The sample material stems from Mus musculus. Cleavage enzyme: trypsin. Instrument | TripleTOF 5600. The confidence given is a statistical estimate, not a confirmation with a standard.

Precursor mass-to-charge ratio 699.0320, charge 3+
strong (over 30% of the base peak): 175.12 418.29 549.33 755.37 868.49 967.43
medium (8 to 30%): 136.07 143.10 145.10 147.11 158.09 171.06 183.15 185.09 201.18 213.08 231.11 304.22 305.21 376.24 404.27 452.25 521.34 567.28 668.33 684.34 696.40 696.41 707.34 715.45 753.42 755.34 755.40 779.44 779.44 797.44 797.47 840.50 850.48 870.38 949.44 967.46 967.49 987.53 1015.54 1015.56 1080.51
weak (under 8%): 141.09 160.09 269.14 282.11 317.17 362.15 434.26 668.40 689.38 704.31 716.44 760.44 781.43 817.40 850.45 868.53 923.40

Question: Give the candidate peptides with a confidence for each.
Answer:
1. (itraq8)-LMFTAFLPDSTGSFTR: 0.99

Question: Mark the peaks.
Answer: b1 at 418.29, b2 at 549.33, b5 at 868.49, y7 at 755.37, y1 at 175.12, b4-H2O at 779.44, y9 at 967.46, y8 at 870.38, b6 at 1015.56, b4 at 797.44, y5 at 567.28, intact tag at 305.21, y9-H2O at 949.44, b3 at 696.41, int(PD) at 213.08, y6 at 668.33, b5-H2O at 850.48, a2 at 521.34, y10 at 1080.51, a3 at 668.40